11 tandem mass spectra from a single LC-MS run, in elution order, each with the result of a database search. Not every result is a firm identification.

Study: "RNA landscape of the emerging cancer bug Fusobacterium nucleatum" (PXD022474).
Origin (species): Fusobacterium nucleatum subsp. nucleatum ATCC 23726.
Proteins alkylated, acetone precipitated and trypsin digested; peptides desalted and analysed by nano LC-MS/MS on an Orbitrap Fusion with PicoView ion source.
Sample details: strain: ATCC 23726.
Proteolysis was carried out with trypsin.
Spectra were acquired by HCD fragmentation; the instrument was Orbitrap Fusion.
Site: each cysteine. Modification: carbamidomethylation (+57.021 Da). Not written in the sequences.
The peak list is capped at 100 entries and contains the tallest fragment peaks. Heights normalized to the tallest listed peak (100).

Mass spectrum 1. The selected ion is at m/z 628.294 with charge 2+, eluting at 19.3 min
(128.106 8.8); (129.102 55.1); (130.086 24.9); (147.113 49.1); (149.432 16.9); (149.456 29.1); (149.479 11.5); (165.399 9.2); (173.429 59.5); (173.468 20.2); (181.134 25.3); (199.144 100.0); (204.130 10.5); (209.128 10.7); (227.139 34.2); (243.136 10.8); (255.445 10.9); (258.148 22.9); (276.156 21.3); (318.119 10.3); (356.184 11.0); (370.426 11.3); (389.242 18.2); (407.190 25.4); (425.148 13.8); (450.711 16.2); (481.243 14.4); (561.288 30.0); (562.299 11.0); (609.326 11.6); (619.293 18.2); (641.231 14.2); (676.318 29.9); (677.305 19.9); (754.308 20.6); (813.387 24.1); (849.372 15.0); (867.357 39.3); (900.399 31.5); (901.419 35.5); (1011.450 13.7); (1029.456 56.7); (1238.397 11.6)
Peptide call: (ac)-ALESHDGDIEK
How sure: 85%
Not ruled out: something unlisted - 15%
Marked peaks: 147.11 (y1), 276.16 (y2), 389.24 (y3), 561.29 (y5), 676.32 (y6), 813.39 (y7), 407.19 (y7^2), 900.40 (y8), 450.71 (y8^2), 1029.46 (y9), 227.14 (b2), 356.18 (b3), 867.36 (b8), 129.10 (y1-H2O), 130.09 (y1-NH3), 258.15 (y2-H2O), 1011.45 (y9-H2O), 209.13 (b2-H2O), 677.31 (b6-H2O), 199.14 (a2), 619.29 (precursor-H2O^2), 243.14 (internal LE)

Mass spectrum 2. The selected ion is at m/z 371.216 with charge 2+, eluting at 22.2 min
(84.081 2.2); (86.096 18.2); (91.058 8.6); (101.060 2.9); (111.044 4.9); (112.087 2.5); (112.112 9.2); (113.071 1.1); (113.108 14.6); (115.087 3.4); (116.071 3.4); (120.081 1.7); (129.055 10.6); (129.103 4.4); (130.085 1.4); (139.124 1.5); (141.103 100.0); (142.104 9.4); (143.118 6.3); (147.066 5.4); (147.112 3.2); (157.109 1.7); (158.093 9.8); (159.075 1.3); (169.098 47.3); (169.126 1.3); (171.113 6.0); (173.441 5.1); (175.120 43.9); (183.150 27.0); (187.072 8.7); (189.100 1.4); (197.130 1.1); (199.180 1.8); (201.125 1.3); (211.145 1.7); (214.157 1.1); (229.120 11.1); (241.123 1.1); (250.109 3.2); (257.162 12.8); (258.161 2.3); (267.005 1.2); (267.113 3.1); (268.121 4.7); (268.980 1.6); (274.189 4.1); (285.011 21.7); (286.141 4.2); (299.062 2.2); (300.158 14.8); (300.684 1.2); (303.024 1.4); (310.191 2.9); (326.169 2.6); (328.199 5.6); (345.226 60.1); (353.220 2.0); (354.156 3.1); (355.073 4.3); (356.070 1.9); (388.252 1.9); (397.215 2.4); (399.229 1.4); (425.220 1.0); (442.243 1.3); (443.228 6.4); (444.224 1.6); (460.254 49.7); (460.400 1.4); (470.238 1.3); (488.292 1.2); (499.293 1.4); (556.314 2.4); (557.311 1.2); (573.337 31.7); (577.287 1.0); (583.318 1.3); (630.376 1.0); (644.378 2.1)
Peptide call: (+26)-AAIDAVR
How sure: 90%
Marked peaks: 175.12 (y1), 274.19 (y2), 345.23 (y3), 460.25 (y4), 573.34 (y5), 644.38 (y6), 169.10 (b2), 397.22 (b4), 157.11 (y1-H2O), 158.09 (y1-NH3), 257.16 (y2-NH3), 328.20 (y3-NH3), 442.24 (y4-H2O), 443.23 (y4-NH3), 556.31 (y5-NH3), 141.10 (a2), 143.12 (internal AV-CO), 171.11 (internal AV), 187.07 (internal DA), 201.13 (internal ID-CO), 229.12 (internal ID), 286.14 (internal DAV), 300.16 (internal AID), 86.10 (L/I immonium), 112.09 (R-NH3 immonium)

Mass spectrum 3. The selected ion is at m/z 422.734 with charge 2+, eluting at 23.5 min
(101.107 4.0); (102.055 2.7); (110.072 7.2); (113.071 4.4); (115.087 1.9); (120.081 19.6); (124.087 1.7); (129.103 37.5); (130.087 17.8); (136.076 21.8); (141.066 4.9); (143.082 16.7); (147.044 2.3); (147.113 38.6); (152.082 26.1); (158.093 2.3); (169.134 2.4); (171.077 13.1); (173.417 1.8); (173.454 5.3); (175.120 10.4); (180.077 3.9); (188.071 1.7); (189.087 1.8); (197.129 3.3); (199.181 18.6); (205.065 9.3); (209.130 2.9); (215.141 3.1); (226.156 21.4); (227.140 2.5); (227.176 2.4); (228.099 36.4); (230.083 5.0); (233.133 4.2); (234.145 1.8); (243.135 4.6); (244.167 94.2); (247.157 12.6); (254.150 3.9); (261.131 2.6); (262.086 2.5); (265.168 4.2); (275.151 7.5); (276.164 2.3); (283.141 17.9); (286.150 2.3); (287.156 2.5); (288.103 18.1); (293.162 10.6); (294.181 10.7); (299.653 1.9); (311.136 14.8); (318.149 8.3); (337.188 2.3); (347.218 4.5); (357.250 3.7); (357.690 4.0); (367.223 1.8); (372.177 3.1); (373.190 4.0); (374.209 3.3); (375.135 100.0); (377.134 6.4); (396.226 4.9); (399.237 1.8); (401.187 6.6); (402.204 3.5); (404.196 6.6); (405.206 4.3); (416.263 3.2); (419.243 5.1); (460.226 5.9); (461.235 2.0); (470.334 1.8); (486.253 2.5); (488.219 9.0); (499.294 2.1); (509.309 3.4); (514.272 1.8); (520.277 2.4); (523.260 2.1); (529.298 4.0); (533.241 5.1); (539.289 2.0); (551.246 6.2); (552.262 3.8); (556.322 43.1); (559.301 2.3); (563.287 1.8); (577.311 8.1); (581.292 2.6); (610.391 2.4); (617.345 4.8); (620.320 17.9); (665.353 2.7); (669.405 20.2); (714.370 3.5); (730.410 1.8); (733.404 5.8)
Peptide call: (+26)-SGGM(ox)LIPK
How sure: 90%
Marked peaks: 147.11 (y1), 244.17 (y2), 357.25 (y3), 470.33 (y4), 171.08 (b2), 228.10 (b3), 375.14 (b4), 488.22 (b5), 129.10 (y1-H2O), 130.09 (y1-NH3), 226.16 (y2-H2O), 227.14 (y2-NH3), 610.39 (y6-CH4SO), 311.14 (b4-CH4SO), 143.08 (a2), 460.23 (a5), 262.09 (internal GGM(ox)), 318.15 (internal GM(ox)L), 374.21 (internal M(ox)LI), 101.11 (K immonium)

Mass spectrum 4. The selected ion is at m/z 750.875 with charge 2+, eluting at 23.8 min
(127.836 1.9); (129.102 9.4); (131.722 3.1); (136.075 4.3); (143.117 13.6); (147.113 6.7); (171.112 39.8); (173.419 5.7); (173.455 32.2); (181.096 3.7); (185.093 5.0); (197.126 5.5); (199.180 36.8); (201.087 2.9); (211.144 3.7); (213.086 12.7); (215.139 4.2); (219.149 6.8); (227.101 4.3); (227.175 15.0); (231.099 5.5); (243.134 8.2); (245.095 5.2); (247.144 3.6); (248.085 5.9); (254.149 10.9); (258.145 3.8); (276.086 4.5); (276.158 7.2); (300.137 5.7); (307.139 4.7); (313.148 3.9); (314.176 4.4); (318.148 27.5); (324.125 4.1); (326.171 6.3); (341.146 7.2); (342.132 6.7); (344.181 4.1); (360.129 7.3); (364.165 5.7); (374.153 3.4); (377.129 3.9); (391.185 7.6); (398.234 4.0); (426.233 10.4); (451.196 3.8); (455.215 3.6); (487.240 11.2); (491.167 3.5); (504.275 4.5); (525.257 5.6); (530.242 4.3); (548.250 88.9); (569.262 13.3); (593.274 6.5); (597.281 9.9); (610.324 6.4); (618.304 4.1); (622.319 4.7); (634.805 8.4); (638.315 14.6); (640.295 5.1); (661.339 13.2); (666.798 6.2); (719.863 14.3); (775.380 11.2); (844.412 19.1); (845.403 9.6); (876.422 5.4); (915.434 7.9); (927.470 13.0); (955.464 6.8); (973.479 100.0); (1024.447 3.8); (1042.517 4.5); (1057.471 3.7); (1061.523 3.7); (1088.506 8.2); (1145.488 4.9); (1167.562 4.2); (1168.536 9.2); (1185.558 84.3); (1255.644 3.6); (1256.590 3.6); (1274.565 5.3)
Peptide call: LIETEAPENIN(deam)EK
How sure: 90%
Marked peaks: 147.11 (y1), 276.16 (y2), 391.19 (y3), 504.28 (y4), 618.30 (y5), 844.41 (y7), 915.43 (y8), 1274.57 (y11), 227.18 (b2), 129.10 (y1-H2O), 258.15 (y2-H2O), 374.15 (y3-NH3), 487.24 (y4-NH3), 199.18 (a2)

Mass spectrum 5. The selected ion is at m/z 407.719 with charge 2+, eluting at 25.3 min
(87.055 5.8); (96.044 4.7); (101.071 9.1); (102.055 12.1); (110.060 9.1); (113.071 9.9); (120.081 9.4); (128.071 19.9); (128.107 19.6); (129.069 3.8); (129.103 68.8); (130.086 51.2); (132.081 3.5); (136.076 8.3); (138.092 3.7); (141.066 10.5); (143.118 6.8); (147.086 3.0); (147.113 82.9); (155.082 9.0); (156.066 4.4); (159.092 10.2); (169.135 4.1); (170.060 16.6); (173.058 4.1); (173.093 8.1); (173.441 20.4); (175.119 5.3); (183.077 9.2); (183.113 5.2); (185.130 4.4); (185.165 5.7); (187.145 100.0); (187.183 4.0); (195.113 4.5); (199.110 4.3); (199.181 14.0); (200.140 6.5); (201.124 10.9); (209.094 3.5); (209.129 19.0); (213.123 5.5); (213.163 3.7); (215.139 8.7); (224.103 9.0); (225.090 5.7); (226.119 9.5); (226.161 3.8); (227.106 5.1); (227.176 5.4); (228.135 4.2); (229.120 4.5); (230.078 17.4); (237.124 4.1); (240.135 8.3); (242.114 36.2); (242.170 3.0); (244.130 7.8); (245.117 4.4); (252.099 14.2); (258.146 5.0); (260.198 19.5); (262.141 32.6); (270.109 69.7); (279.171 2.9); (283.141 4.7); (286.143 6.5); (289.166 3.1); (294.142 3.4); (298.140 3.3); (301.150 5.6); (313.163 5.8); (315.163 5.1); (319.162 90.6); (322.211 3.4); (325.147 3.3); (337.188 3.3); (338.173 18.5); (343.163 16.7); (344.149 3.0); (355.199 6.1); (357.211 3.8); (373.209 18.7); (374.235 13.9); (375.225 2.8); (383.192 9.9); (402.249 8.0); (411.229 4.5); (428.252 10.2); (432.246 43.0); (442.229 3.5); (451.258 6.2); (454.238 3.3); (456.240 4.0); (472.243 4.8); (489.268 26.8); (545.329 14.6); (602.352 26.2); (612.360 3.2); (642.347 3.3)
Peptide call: (+26)-ENLLGDK
How sure: 90%
Marked peaks: 147.11 (y1), 262.14 (y2), 319.16 (y3), 432.25 (y4), 545.33 (y5), 156.07 (b1), 270.11 (b2), 383.19 (b3), 129.10 (y1-H2O), 130.09 (y1-NH3), 244.13 (y2-H2O), 245.12 (y2-NH3), 301.15 (y3-H2O), 642.35 (y6-NH3), 252.10 (b2-H2O), 128.07 (a1), 242.11 (a2), 355.20 (a3), 286.14 (internal LGD), 87.06 (N immonium), 102.06 (E immonium)

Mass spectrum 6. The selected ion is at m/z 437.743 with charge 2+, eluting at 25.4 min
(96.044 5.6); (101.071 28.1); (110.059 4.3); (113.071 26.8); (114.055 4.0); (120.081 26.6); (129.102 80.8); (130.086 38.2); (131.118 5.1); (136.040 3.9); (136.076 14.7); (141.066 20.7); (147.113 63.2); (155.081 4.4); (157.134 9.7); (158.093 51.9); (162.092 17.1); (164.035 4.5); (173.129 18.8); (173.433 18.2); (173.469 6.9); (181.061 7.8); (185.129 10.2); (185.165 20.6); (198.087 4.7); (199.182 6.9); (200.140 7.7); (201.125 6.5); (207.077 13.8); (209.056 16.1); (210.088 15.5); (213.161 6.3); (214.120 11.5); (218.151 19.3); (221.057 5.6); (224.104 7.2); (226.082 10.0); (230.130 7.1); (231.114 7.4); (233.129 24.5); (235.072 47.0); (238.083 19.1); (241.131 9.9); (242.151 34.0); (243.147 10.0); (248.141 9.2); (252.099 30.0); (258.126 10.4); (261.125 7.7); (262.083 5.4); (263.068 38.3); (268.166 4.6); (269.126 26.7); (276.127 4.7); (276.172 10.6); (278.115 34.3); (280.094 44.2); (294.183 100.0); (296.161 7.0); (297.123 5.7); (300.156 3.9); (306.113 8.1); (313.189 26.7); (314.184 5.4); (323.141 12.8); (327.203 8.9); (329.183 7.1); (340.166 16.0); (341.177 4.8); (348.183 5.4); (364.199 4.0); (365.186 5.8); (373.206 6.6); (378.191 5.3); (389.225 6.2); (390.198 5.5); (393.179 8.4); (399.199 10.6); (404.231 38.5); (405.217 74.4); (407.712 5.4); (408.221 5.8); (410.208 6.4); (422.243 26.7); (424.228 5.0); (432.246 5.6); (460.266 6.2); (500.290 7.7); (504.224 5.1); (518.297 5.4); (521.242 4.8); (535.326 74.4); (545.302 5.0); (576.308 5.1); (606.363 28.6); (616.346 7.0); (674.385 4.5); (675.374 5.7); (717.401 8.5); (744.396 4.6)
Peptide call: (+26)-NQALQFK
How sure: 90%
Marked peaks: 147.11 (y1), 294.18 (y2), 422.24 (y3), 535.33 (y4), 268.17 (y4^2), 606.36 (y5), 141.07 (b1), 269.13 (b2), 340.17 (b3), 129.10 (y1-H2O), 130.09 (y1-NH3), 276.17 (y2-H2O), 404.23 (y3-H2O), 405.22 (y3-NH3), 518.30 (y4-NH3), 717.40 (y6-NH3), 252.10 (b2-NH3), 323.14 (b3-NH3), 113.07 (a1), 241.13 (a2), 313.19 (internal QAL), 101.07 (Q immonium), 120.08 (F immonium)

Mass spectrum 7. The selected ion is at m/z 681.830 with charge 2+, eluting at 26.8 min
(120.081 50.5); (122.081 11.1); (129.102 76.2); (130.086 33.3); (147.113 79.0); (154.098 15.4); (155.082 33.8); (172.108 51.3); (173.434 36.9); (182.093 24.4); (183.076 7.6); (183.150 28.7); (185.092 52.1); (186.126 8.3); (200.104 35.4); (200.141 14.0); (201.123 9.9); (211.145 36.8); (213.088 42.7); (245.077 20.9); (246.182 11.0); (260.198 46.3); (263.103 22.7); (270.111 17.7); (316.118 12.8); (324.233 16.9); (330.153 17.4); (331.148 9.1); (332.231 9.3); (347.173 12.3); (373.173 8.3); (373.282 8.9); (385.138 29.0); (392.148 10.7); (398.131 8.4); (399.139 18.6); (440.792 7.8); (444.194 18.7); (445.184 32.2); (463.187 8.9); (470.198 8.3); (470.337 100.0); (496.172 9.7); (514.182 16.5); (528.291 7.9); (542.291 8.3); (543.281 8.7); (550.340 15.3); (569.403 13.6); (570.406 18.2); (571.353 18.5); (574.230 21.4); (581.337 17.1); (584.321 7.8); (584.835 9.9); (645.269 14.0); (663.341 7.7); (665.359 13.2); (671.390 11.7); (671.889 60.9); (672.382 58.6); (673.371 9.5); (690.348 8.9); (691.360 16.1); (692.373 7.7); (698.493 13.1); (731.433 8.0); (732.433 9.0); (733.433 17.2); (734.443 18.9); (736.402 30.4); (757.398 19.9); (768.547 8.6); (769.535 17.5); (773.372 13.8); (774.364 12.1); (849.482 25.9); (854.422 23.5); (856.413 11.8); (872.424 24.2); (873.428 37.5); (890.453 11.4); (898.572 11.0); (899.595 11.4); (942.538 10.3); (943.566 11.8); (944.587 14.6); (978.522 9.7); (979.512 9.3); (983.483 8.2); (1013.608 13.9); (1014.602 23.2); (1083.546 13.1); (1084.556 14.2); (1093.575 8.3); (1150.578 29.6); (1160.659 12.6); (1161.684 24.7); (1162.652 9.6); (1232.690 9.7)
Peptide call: (+26)-DAGDELADFAGKK
How sure: 80%
Not ruled out: something unlisted - 20%
Marked peaks: 147.11 (y1), 332.23 (y3), 550.34 (y5), 665.36 (y6), 736.40 (y7), 849.48 (y8), 978.52 (y9), 1150.58 (y11), 213.09 (b2), 270.11 (b3), 385.14 (b4), 514.18 (b5), 129.10 (y1-H2O), 130.09 (y1-NH3), 496.17 (b5-H2O), 185.09 (a2), 120.08 (F immonium)

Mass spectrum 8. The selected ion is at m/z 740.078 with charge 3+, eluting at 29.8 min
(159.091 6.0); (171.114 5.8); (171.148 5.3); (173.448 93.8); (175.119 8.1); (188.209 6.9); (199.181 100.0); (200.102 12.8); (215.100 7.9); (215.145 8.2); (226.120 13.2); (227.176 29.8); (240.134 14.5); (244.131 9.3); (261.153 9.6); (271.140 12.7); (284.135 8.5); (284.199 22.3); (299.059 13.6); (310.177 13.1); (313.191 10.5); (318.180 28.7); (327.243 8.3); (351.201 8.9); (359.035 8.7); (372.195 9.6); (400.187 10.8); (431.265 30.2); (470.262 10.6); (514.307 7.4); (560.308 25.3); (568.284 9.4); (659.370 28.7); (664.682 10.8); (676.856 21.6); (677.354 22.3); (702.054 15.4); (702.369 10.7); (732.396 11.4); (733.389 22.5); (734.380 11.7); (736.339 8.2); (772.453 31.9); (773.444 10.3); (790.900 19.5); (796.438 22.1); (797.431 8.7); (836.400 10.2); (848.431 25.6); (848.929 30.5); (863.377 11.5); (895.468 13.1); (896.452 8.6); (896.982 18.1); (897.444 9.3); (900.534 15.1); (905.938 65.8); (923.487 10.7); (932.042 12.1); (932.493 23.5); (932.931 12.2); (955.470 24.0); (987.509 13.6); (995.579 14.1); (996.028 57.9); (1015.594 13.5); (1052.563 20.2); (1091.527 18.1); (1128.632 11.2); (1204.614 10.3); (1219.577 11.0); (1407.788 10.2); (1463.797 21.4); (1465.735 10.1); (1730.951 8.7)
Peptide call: ILGAAAEKGYDLDKLVELGNK as its M+1 isotope
How sure: 99%
Marked peaks: 261.15 (y2), 318.18 (y3), 431.27 (y4), 560.31 (y5), 659.37 (y6), 772.45 (y7), 900.53 (y8), 1015.59 (y9), 1463.80 (y13), 732.40 (y13^2), 796.44 (y14^2), 996.03 (y19^2), 1052.56 (y20^2), 702.05 (y20^3), 227.18 (b2), 284.20 (b3), 244.13 (y2-NH3), 923.49 (y17-NH3^2), 987.51 (y19-NH3^2), 199.18 (a2), 200.10 (internal GAA), 271.14 (internal GAAA)

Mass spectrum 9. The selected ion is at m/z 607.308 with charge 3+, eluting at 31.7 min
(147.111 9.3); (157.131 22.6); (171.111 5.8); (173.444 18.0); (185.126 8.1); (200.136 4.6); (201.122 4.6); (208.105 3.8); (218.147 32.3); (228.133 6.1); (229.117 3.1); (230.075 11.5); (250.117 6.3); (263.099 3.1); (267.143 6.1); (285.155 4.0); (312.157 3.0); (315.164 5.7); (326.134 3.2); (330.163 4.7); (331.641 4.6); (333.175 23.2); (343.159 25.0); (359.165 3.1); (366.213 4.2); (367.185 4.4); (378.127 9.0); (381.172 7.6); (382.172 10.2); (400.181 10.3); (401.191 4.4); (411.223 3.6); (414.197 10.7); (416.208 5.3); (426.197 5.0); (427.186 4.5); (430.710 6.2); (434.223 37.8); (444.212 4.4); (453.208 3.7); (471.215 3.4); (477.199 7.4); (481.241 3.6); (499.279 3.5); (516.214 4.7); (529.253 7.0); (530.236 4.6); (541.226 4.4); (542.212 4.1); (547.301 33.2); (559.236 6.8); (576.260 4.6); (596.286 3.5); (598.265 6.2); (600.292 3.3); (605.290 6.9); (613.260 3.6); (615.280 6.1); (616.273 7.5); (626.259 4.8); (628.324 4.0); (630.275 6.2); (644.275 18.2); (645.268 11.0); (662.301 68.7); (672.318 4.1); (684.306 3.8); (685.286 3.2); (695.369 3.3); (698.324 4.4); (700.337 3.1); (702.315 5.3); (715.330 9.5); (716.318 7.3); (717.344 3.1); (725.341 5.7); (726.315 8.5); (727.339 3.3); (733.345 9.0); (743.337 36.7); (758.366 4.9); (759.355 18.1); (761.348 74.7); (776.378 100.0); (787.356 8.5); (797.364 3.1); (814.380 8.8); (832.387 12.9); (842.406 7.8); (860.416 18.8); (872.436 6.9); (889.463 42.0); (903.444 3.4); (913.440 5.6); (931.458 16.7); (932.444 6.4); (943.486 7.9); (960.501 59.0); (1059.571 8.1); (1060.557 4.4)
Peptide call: (ac)-NKDFDVVAINDLTDAK
How sure: 85%
Not ruled out: something unlisted - 15%
Marked peaks: 147.11 (y1), 218.15 (y2), 333.18 (y3), 434.22 (y4), 547.30 (y5), 776.38 (y7), 889.46 (y8), 960.50 (y9), 1059.57 (y10), 285.16 (b2), 400.18 (b3), 331.64 (b5^2), 761.35 (b6), 381.17 (b6^2), 860.42 (b7), 430.71 (b7^2), 931.46 (b8), 201.12 (y2-NH3), 315.16 (y3-H2O), 416.21 (y4-H2O), 758.37 (y7-H2O), 759.36 (y7-NH3), 872.44 (y8-NH3), 943.49 (y9-NH3), 628.32 (y12-H2O^2), 267.14 (b2-H2O), 382.17 (b3-H2O), 644.28 (b5-H2O), 743.34 (b6-H2O), 842.41 (b7-H2O), 913.44 (b8-H2O), 733.35 (a6), 157.13 (internal AI-CO), 171.11 (internal VA), 185.13 (internal AI), 228.13 (internal IN), 229.12 (internal DL), 230.08 (internal ND), 312.16 (internal DLT-H2O), 330.16 (internal DLT), 343.16 (internal IND), 378.13 (internal DFD), 414.20 (internal AIND), 477.20 (internal DFDV)

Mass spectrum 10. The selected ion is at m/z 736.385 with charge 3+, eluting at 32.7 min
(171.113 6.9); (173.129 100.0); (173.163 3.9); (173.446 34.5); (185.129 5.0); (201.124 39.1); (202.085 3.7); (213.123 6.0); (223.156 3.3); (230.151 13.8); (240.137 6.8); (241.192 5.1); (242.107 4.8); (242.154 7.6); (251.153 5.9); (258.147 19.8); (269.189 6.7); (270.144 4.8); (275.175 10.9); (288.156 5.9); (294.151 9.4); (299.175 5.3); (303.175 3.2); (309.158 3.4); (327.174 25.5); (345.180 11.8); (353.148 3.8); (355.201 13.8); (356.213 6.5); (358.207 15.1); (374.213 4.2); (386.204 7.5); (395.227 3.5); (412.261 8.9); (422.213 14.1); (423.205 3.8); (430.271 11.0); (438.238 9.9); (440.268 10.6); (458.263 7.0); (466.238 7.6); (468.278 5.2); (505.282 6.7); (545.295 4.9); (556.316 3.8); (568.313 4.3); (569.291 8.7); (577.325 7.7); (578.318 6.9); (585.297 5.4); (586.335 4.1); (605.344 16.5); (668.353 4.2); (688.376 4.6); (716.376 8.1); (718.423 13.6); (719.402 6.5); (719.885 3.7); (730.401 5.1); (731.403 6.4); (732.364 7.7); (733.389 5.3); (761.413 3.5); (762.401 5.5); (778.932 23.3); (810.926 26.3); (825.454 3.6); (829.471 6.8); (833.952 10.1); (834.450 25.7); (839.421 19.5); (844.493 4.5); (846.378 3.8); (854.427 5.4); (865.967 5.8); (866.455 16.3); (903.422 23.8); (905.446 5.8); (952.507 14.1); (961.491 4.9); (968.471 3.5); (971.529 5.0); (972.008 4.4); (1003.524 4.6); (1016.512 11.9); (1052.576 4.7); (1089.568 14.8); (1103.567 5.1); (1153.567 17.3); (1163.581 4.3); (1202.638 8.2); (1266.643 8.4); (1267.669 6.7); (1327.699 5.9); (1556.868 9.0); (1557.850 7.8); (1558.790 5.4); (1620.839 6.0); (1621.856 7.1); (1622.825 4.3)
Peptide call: SLSGIQPSGILHIGNYFGAM(ox)K as its M+1 isotope
How sure: 99%
Marked peaks: 294.15 (y2), 422.21 (y4), 846.38 (y7), 903.42 (y8), 1016.51 (y9), 1153.57 (y10), 1266.64 (y11), 762.40 (y14^2), 1620.84 (y15), 810.93 (y15^2), 1003.52 (y19^2), 201.12 (b2), 288.16 (b3), 345.18 (b4), 458.26 (b5), 586.34 (b6), 230.15 (y2-CH4SO), 505.28 (y5-CH4SO), 1202.64 (y11-CH4SO), 866.46 (y16-NH3^2), 971.53 (y19-CH4SO^2), 270.14 (b3-H2O), 327.17 (b4-H2O), 568.31 (b6-H2O), 569.29 (b6-NH3), 173.13 (a2), 430.27 (a5), 240.14 (internal LSG-H2O), 258.15 (internal LSG), 299.18 (internal GIQ), 355.20 (internal PSGI), 605.34 (internal PSGILH), 1621.86 (y15+i)

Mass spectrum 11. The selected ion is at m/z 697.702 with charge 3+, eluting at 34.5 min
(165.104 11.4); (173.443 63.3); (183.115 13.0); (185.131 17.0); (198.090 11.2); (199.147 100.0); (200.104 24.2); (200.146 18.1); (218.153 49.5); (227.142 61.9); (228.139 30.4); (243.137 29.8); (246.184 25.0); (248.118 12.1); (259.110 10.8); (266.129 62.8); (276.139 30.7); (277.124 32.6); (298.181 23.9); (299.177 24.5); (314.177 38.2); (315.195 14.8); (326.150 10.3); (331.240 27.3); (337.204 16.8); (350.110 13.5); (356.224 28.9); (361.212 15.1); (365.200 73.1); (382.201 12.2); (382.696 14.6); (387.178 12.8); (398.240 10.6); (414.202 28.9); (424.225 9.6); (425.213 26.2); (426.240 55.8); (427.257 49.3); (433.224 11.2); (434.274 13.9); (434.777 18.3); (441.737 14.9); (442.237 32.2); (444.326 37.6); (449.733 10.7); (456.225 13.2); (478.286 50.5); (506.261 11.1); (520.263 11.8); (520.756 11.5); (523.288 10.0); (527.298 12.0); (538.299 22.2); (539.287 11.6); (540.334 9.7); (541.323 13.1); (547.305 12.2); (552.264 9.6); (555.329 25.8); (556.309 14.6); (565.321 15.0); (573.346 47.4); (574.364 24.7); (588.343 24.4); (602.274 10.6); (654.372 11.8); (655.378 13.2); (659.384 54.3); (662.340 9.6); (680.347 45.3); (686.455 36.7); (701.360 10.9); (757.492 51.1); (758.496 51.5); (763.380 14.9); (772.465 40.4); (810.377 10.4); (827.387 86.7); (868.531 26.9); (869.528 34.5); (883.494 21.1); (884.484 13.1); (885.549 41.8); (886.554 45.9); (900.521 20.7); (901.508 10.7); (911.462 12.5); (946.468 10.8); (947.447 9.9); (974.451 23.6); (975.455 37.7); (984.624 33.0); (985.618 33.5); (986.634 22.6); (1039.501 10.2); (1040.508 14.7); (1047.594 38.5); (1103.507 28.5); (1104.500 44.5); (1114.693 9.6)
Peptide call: (+26)-SLAQFQNTQFQIANLDVK
How sure: 85%
Not ruled out: something unlisted - 15%
Marked peaks: 246.18 (y2), 361.21 (y3), 588.34 (y5), 659.38 (y6), 772.47 (y7), 900.52 (y8), 1047.59 (y9), 227.14 (b2), 298.18 (b3), 426.24 (b4), 883.49 (y8-NH3), 199.15 (a2)